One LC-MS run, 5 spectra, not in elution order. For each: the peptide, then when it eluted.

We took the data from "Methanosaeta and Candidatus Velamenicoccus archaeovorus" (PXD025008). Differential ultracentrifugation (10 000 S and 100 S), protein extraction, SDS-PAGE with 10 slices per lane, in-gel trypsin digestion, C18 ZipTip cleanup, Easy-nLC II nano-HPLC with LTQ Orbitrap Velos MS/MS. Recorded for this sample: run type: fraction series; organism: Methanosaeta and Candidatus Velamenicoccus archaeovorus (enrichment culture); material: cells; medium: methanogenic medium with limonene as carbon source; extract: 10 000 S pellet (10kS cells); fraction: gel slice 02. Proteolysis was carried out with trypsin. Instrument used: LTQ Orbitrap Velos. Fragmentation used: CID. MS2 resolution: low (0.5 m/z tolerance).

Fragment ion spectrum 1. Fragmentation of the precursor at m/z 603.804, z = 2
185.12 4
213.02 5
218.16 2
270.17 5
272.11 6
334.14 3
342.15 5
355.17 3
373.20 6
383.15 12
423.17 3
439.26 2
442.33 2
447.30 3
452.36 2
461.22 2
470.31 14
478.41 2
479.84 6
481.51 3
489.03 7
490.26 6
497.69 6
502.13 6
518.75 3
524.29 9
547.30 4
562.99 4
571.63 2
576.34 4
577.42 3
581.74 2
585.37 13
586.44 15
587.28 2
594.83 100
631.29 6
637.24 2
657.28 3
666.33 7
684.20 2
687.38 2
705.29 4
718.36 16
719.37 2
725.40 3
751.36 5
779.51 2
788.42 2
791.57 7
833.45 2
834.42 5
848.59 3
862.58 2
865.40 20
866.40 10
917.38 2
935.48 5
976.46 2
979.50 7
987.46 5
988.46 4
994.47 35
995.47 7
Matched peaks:
272.11  y2 +PR
373.20  y3 +T
502.13  y4 +E
631.29  y5 +E
718.36  y6 +S
865.40  y7 +F
994.47  y8 +E
497.69  y8++
547.30  y9++ +V
342.15  b3 +LVE
576.34  b5 +FS
705.29  b6 +E
834.42  b7 +E
935.48  b8 +T
355.17  y3-H2O
976.46  y8-H2O
917.38  b8-H2O
185.12  a2
461.22  a4
594.83  prec-H2O++
719.37  y6 13C
866.40  y7 13C
995.47  y8 13C
Putative peptide: LVEFSEETPR [high, 99%]
Elution time: 35.2 minutes

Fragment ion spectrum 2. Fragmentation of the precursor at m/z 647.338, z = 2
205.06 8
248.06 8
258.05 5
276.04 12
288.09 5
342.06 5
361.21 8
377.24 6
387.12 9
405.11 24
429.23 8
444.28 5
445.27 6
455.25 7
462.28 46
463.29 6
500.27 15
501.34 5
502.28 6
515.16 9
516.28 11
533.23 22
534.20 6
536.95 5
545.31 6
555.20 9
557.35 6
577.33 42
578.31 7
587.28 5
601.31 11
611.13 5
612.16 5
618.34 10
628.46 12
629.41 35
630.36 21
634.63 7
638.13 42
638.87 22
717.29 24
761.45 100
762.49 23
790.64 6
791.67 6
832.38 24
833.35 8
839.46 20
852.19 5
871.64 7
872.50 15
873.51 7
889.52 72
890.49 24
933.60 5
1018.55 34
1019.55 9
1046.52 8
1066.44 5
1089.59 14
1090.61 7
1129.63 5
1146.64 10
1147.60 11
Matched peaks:
361.21  y3 +LTK
462.28  y4 +T
577.33  y5 +D
761.45  y7 +IA
889.52  y8 +Q
1018.55  y9 +E
1089.59  y10 +A
545.31  y10++
1146.64  y11 +G
205.06  b2 +FG
276.04  b3 +A
405.11  b4 +E
533.23  b5 +Q
717.29  b7 +IA
832.38  b8 +D
1046.52  b10 +TL
1147.60  b11 +T
444.28  y4-H2O
871.64  y8-H2O
872.50  y8-NH3
258.05  b3-H2O
387.12  b4-H2O
515.16  b5-H2O
516.28  b5-NH3
377.24  a4
618.34  a6
248.06  a3 or y2
638.13  prec-H2O++
463.29  y4 13C
534.20  b5 13C
578.31  y5 13C
762.49  y7 13C
833.35  b8 13C
873.51  y8-NH3 13C
890.49  y8 13C
1019.55  y9 13C
1090.61  y10 13C
Putative peptide: FGAEQIADTLTK [high, 99%]
Elution time: 51.3 minutes

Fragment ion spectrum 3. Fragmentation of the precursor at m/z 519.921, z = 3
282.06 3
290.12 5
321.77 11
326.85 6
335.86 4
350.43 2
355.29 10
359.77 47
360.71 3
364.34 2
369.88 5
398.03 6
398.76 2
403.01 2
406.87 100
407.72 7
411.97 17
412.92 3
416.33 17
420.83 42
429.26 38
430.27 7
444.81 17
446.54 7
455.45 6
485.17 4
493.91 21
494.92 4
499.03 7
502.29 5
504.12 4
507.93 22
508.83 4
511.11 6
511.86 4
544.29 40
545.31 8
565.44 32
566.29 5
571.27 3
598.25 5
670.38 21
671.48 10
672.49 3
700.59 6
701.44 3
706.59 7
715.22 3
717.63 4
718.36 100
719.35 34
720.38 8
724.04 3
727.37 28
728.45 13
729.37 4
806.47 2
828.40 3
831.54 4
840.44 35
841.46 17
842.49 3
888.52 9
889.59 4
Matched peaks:
429.26  y4
544.29  y5 +D
718.36  y6 +C[Propionamide]
359.77  y6++
416.33  y7++ +I
888.52  y8 +G
444.81  y8++
571.27  b5
670.38  b6 +V
727.37  b7 +G
364.34  b7++
840.44  b8 +I
420.83  b8++
507.93  b9++ +C[Propionamide]
565.44  b10++ +D
355.29  b7-H2O++
411.97  b8-H2O++
430.27  y4 13C
545.31  y5 13C
671.48  b6 13C
719.35  y6 13C
728.45  b7 13C
841.46  b8 13C
889.59  y8 13C
Putative peptide: TGQHFVGIC[Propionamide]DPNAK [high, 99%]
Elution time: 28.8 minutes

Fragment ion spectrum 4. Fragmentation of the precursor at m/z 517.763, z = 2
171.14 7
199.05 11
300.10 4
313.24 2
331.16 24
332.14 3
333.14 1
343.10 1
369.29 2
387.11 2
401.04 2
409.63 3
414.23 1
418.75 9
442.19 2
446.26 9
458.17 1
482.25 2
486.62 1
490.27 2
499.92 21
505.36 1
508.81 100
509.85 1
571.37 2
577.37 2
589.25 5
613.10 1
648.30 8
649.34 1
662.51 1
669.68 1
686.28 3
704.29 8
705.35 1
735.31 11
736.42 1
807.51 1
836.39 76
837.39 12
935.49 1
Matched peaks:
331.16  y3 +PSK
446.26  y4 +D
648.30  y6 +MA
735.31  y7 +S
836.39  y8 +T
418.75  y8++
199.05  b2 +VV
300.10  b3 +T
589.25  b6 +SMA
704.29  b7 +D
409.63  y8-H2O++
369.29  b4-H2O
571.37  b6-H2O
686.28  b7-H2O
171.14  a2
490.27  a5
508.81  prec-H2O++
649.34  y6 13C
705.35  b7 13C
736.42  y7 13C
837.39  y8 13C
Putative peptide: VVTSMADPSK [high, 99%]
Elution time: 19.9 minutes

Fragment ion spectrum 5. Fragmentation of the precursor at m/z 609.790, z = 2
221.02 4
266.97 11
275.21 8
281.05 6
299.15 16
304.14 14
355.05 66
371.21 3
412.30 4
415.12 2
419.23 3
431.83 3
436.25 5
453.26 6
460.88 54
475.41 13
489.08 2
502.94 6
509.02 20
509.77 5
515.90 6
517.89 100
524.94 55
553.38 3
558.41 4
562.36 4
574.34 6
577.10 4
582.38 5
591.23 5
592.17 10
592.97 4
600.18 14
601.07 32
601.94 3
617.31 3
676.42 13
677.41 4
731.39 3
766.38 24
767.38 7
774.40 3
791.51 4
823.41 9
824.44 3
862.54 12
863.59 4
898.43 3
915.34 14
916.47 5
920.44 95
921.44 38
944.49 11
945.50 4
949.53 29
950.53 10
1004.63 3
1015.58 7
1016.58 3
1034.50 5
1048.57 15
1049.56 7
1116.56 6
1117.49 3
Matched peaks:
304.14  y2 +ER
419.23  y3 +D
582.38  y4 +Y
766.38  y6 +PS
823.41  y7 +G
412.30  y7++
920.44  y8 +P
460.88  y8++
1034.50  y9 +N
517.89  y9++
553.38  y10++ +A
299.15  b3 +LAN
453.26  b5 +PG
915.34  b9
436.25  b5-NH3
898.43  b9-NH3
601.07  prec-H2O++
767.38  y6 13C
824.44  y7 13C
916.47  b9 13C
921.44  y8 13C
Putative peptide: LANPGPSYDER [high, 99%]
Elution time: 23.1 minutes